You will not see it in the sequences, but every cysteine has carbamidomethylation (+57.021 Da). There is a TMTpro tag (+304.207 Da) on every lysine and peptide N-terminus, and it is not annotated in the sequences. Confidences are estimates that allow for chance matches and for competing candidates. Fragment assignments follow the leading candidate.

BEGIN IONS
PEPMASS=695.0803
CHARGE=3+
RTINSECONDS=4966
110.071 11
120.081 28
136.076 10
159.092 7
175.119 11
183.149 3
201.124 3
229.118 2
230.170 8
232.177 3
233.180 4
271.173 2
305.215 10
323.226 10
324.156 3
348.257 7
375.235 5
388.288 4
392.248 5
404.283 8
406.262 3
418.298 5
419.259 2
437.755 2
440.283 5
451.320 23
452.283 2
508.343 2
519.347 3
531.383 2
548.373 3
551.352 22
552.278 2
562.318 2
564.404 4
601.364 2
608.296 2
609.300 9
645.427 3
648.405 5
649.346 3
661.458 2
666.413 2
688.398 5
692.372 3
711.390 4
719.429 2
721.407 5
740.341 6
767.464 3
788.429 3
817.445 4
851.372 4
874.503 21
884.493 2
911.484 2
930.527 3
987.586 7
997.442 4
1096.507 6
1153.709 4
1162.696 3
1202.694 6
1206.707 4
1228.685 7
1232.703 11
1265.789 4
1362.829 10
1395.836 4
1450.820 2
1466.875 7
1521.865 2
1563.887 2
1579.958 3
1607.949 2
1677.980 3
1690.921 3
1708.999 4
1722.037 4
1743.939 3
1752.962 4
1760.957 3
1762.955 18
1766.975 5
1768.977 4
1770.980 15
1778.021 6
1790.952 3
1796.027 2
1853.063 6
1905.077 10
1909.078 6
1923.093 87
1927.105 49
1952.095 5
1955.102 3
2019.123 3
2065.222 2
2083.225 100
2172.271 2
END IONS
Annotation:
m/z 175.12: y1 +R
m/z 375.24: y3 +SL
m/z 688.40: y6 +ALE
m/z 817.45: y7 +E
m/z 930.53: y8 +L
m/z 1362.83: y9 +K
m/z 1677.98: y12 +LSD
m/z 406.26: b1 +T
m/z 519.35: b2 +L
m/z 721.41: b4 +SD
m/z 1153.71: b5 +K
m/z 1395.84: b7 +LE
m/z 1466.88: b8 +A
m/z 1579.96: b9 +L
m/z 1709.00: b10 +E
m/z 1796.03: b11 +S
m/z 271.17: y2-17
m/z 1778.02: b11-18
m/z 2083.23: prec
m/z 305.22: intact tag
Match: TLSDKLEALESLR (prob. 90%)
Molecular formula: C79[13C]14H161N19[15N]4O29
Intensity explained: 25%
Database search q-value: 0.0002
Organism: Rattus norvegicus

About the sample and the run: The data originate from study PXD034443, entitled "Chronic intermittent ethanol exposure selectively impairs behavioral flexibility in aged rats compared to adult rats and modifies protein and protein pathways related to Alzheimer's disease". Sample from Rattus norvegicus. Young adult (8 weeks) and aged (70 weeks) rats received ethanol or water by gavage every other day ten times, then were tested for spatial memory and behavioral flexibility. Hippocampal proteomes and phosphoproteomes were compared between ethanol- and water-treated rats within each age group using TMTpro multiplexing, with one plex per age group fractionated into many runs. Recorded for this sample: material: hippocampus; time: aged (70 weeks old at start); tmt mix: ethanol gavage and water gavage rats; fraction: 9. Proteins were proteolysed with trypsin. Instrument of acquisition: Q Exactive HF.